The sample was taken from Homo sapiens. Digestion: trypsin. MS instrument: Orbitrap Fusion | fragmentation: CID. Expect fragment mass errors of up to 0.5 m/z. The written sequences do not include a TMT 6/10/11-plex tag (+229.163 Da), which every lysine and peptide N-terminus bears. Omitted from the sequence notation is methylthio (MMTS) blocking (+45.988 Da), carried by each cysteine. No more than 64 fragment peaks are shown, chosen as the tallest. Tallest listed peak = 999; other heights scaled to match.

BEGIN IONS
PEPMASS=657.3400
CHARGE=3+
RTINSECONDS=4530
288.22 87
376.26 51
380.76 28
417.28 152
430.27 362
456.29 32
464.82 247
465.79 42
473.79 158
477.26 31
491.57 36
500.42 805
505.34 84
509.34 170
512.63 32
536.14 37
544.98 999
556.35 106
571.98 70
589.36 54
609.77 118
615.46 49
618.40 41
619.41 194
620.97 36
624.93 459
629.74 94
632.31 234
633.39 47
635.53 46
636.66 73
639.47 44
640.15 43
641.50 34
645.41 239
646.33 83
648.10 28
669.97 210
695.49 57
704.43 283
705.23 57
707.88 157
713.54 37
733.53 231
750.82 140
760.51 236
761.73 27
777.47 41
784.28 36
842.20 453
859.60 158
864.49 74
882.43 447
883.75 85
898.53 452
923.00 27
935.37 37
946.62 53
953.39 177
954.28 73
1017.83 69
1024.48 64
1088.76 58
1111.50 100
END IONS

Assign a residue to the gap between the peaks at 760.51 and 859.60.
Measured gap 99.09 versus residue mass 99.07: a match to valine (V).

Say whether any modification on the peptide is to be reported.
None to report.

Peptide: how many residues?
Number of residues: 16.

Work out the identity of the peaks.
y2+ +LR at 288.22, y3+ +E at 417.28, y5+ +SQ at 632.31, y6+ +T at 733.53, y7+ +C at 882.43, y8+ +A at 953.39, y8++ at 477.26, y9+ +A at 1024.48, y10+ +S at 1111.50, y10++ at 556.35, b3+ +IFV at 589.36, b5+ +GN at 760.51, b6+ +V at 859.60, b6++ at 430.27, b7+ +S at 946.62, b7++ at 473.79, b8++ +A at 509.34, b9+ +A at 1088.76, b9++ at 544.98, b10++ +C at 619.41, b11++ +T at 669.97, b12++ +S at 713.54, b13++ +Q at 777.47, b14++ +E at 842.20, b15++ +L at 898.53, y7-H2O+ at 864.49, b8-H2O++ at 500.42, b12-H2O++ at 704.43, a4+ at 618.40, y5+ isotope at 633.39, y8+ isotope at 954.28

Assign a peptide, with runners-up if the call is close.
- IFVGNVSAACTSQELR | 99%

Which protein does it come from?
RNA-binding protein 14 (RBM14, Q96PK6), residues 81 to 96.